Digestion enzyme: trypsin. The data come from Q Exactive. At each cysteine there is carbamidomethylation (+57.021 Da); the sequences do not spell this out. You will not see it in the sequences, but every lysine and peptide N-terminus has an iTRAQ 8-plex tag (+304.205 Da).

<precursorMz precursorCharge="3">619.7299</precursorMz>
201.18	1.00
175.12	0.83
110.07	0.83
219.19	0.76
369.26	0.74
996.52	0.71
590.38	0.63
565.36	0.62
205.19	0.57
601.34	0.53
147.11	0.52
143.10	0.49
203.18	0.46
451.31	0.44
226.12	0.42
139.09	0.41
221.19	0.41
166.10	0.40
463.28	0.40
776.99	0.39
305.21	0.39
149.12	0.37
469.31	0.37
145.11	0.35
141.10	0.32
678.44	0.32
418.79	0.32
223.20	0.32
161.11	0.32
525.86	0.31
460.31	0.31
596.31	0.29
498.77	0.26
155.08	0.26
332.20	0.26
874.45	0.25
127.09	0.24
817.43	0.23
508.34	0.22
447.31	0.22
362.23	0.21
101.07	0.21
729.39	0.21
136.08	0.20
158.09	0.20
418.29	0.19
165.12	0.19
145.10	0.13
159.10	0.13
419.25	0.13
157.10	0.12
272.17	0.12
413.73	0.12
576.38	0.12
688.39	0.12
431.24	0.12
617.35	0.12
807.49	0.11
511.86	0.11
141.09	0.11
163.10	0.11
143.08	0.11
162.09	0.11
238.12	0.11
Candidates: {"KLSLELGGK": "90%"}
PTMs: only the fixed ones; Calculated monoisotopic mass: 1856.1863 Da; Cleavages seen: 7 of 8
Annotation:
201.18	1.00 "?"
175.12	0.83 "?"
110.07	0.83 "?"
219.19	0.76 "?"
369.26	0.74 "b1^2"
996.52	0.71 "?"
590.38	0.63 "b5^2"
565.36	0.62 "y3"
205.19	0.57 "?"
601.34	0.53 "?"
147.11	0.52 "?"
143.10	0.49 "?"
203.18	0.46 "?"
451.31	0.44 "y1"
226.12	0.42 "?"
139.09	0.41 "?"
221.19	0.41 "?"
166.10	0.40 "?"
463.28	0.40 "?"
776.99	0.39 "?"
305.21	0.39 "cleaved tag"
149.12	0.37 "?"
469.31	0.37 "b3^2"
145.11	0.35 "?"
141.10	0.32 "?"
678.44	0.32 "y4"
418.79	0.32 "?"
223.20	0.32 "?"
161.11	0.32 "?"
525.86	0.31 "b4^2"
460.31	0.31 "b3-H2O^2"
596.31	0.29 "?"
498.77	0.26 "?"
155.08	0.26 "?"
332.20	0.26 "?"
874.45	0.25 "?"
127.09	0.24 "?"
817.43	0.23 "?"
508.34	0.22 "y2"
447.31	0.22 "?"
362.23	0.21 "?"
101.07	0.21 "?"
729.39	0.21 "?"
136.08	0.20 "?"
158.09	0.20 "?"
418.29	0.19 "?"
165.12	0.19 "?"
145.10	0.13 "?"
159.10	0.13 "?"
419.25	0.13 "?"
157.10	0.12 "?"
272.17	0.12 "?"
413.73	0.12 "?"
576.38	0.12 "?"
688.39	0.12 "?"
431.24	0.12 "?"
617.35	0.12 "?"
807.49	0.11 "y5"
511.86	0.11 "?"
141.09	0.11 "?"
163.10	0.11 "?"
143.08	0.11 "?"
162.09	0.11 "?"
238.12	0.11 "?"